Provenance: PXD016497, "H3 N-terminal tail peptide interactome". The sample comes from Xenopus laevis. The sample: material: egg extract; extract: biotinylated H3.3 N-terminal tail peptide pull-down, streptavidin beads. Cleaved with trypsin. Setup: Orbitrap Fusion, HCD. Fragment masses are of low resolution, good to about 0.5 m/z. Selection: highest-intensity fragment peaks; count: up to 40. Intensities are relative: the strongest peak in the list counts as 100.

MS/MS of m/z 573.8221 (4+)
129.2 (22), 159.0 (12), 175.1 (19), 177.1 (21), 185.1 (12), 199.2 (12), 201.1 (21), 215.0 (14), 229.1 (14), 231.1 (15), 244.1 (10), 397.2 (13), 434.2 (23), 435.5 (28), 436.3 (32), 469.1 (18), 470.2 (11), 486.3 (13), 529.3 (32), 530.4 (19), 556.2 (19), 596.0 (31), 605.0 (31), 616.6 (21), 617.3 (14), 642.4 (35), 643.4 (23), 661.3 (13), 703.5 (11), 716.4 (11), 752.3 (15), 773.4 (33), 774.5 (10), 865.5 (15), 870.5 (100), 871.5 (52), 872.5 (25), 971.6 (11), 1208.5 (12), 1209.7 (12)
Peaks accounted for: 175.1 (y1+) | 201.1 (y3++) | 434.2 (b4-NH3+) | 486.3 (y8++) | 529.3 (y4+) | 596.0 (b13-H2O++) | 605.0 (b13++) | 642.4 (y5+) | 661.3 (b14++) | 752.3 (b7+) | 773.4 (y6+) | 774.5 (y6+ iso1) | 870.5 (y7+) | 871.5 (y7+ iso1) | 971.6 (y8+) | 1208.5 (b13+)
Top hit: KANHLGMIAGGTGITPMLQLIR
Reliability: 0.99
Alternative assignments: nothing close
Elemental formula: C100H174N30O27S2
Theoretical neutral mass: 2291.2606 Da
Error: -0.6 ppm
Explained intensity: 53%
Source protein: NADH-cytochrome b5 reductase (cyb5r3.L, Q7ZX29)
Residues the ladder does not order: K1-M7, I8-G13